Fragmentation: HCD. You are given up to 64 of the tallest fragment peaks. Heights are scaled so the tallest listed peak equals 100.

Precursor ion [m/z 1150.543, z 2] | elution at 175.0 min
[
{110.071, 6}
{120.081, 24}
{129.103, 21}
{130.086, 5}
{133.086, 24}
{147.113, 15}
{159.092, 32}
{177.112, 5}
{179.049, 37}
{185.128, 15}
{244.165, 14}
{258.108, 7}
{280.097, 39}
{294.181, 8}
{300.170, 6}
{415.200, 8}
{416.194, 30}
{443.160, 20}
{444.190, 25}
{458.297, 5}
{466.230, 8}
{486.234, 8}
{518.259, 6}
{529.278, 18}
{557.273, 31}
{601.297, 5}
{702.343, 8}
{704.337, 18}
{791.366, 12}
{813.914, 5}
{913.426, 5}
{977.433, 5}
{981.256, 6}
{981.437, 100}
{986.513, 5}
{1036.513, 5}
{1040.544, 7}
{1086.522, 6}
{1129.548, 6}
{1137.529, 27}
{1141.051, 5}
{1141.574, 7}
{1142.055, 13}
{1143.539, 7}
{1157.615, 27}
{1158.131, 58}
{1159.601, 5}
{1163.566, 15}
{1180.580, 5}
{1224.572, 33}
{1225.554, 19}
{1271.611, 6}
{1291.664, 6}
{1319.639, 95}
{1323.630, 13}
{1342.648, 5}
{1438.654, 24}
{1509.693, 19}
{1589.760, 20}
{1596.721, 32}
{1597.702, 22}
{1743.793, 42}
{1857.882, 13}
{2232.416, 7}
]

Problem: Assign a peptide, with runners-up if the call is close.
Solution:
1. AADWLFSADVSRPPGSTVYTC[Carbamidomethyl]	0.90

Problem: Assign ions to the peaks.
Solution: 120.081 [immonium F], 159.092 [immonium W], 179.049 [y1], 258.108 [b3], 280.097 [y2], 300.170 [int(WL)], 415.200 [int(DWL)], 416.194 [a4], 443.160 [y3], 444.190 [b4], 486.234 [int(ADWL)], 529.278 [a5], 557.273 [b5], 704.337 [b6], 791.366 [b7], 977.433 [b9], 981.437 [y9], 1137.529 [y10], 1224.572 [y11], 1319.639 [b12], 1323.630 [y12], 1438.654 [y13], 1509.693 [y14], 1596.721 [y15], 1743.793 [y16], 1857.882 [b18]